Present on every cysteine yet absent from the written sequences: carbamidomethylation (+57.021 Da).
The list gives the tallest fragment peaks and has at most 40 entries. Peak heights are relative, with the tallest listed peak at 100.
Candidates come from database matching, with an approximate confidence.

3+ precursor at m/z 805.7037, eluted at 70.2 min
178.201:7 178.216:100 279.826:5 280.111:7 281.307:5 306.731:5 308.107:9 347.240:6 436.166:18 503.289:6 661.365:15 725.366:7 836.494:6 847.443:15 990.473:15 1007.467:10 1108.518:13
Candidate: CFQPK(gg)QEGAFTCWSAVTGAR (prob. 0.90)
Formula: C104H155N31O32S2
Theoretical neutral mass: 2414.0896 Da
Error: -0.1 ppm
Share of listed intensity explained: 43%
Bond coverage: 7 of 19
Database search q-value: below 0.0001
Protein match: DNA-(apurinic or apyrimidinic site) endonuclease 2 (APEX2, Q9UBZ4)
Residues: 249-268
Residues whose order the peaks leave open: C1-F2, P4-F10, S14-A15, V16-R20
Peak labels:
- 503.289: y5
- 661.365: y7
- 847.443: y8
- 1007.467: y9
- 1108.518: y10
- 990.473: y17 2+
- 308.107: b2
- 436.166: b3
- 280.111: a2

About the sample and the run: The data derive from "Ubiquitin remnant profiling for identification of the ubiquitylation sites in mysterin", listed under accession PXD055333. The sample material stems from Homo sapiens. Sample conditions: strain: HEK293T; material: cells; extract: K-ε-GG ubiquitin remnant peptide enrichment. Protease: trypsin. The spectra come from Orbitrap Fusion Lumos, and fragmentation was by HCD.